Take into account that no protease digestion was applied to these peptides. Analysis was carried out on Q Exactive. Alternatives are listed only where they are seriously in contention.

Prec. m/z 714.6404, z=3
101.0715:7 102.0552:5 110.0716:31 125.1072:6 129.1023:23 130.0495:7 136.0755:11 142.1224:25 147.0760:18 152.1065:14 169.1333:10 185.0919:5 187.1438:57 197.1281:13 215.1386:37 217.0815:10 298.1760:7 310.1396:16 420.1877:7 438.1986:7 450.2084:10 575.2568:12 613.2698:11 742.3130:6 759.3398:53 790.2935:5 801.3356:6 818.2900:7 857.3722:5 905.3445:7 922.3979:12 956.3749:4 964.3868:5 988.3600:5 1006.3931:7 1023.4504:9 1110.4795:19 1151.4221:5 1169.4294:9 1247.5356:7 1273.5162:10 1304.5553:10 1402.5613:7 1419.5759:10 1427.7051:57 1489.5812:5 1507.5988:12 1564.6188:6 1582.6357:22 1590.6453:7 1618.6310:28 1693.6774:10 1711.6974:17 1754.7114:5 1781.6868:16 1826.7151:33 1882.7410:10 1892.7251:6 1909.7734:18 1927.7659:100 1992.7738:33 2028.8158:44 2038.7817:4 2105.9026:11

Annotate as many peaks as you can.
y1 +Q at 147.0760; y2 +Y at 310.1396; y3 +Q at 438.1986; y4 +H at 575.2568; y6 +PS at 759.3398; y7 +Y at 922.3979; y8 +T at 1023.4504; y9 +S at 1110.4795; y10 +H at 1247.5356; y11 +G at 1304.5553; y12 +D at 1419.5759; y13 +Y at 1582.6357; y14 +E at 1711.6974; y15 +D at 1826.7151; y16 +T at 1927.7659; y16(2+) at 964.3868; y17 +T at 2028.8158; b2 +LT at 215.1386; y1-NH3 at 130.0495; y3-H2O at 420.1877; y6-NH3 at 742.3130; y12-NH3 at 1402.5613; y13-H2O at 1564.6188; y14-H2O at 1693.6774; y15-NH3(2+) at 905.3445; y16-H2O at 1909.7734; y17-NH3(2+) at 1006.3931; b2-H2O at 197.1281; b3-H2O at 298.1760; a2 at 187.1438; int(PS) at 185.0919; int(TD) at 217.0815; int(PSHQ) at 450.2084; int(PSHQY) at 613.2698; Q immonium at 101.0715; E immonium at 102.0552; H immonium at 110.0716; Y immonium at 136.0755

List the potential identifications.
LTTDEYDGHSTYPSHQYQ
Estimated confidence: 99%

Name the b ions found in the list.
b2.